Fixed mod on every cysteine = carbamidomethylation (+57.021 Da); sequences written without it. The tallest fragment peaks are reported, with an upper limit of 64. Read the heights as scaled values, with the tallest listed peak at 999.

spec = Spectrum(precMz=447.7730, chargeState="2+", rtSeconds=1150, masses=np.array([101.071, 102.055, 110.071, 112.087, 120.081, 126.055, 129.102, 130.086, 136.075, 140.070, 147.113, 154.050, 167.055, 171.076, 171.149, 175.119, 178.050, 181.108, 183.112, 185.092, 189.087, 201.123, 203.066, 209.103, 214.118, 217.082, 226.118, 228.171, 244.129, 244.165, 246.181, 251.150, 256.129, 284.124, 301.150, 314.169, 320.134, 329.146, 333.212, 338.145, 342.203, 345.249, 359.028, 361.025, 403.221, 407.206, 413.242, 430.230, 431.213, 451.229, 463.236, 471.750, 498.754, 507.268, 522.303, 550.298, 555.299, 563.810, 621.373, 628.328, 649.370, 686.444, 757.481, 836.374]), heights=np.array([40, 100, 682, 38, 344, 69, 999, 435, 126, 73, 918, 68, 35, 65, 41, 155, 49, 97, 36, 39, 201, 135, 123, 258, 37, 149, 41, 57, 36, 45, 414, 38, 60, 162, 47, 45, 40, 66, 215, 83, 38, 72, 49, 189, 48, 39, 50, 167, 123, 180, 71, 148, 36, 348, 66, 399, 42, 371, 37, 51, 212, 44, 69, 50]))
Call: HAELVVVK
Posterior probability: 99%
Close rivals: none
Monoisotopic mass: 893.5335 Da; Explained intensity: 56%; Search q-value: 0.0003
Ions assigned: imm. E = 102.055; imm. H = 110.071; y1-H2O = 129.102; y1-NH3 = 130.086; y1 = 147.113; a2 = 181.108; b2 = 209.103; b4++ = 226.118; y2-H2O = 228.171; y2 = 246.181; internal AEL = 314.169; b3-H2O = 320.134; b3 = 338.145; internal ELV = 342.203; y3 = 345.249; internal AELV = 413.242; b4 = 451.229; a5 = 522.303; b5 = 550.298; a6 = 621.373; b6 = 649.370; y6 = 686.444; y7 = 757.481

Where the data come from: enzyme=trypsin. The measurements were made on Q Exactive HF-X.